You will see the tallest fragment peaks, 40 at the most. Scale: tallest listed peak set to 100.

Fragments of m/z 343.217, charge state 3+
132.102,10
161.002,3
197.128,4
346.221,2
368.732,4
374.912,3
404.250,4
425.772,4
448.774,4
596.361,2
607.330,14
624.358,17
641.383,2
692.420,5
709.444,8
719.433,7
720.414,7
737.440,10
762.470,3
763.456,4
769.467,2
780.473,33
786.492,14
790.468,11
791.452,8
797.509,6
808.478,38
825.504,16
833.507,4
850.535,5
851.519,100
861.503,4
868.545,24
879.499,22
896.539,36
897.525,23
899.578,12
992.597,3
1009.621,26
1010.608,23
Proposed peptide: QLSRRLAAL
Certainty: 95%
Next best: LQRSARLAL 5%
The evidence is split between these peptides.
Molecular formula: C44H82N16O12; Calculated monoisotopic mass: 1026.6298 Da; Protein: Charged multivesicular body protein 1a (CHMP1A, Q9HD42); Location: 186-194; Organism: Homo sapiens; Observed mass: 1026.629 Da; Order taken from the database: S3-R5, L6-A7
Identified fragments for the leading candidate:
ion	m/z
b7-NH3+	808.478
b8+	896.539
a8+	868.545
b5-NH3+	624.358
b7+	825.504
y7+	786.492
y8+	899.578
y1+	132.102
b6-NH3+	737.440
a7+	797.509
b6-H2O++	368.732
b7-H2O++	404.250
b8++	448.774
b5+	641.383
y7-NH3+	769.467

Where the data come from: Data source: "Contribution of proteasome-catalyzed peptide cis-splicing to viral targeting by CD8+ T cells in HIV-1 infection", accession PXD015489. The material is from Homo sapiens. A protease was not used on the sample before the peptides were measured. Data were collected on Orbitrap Fusion Lumos.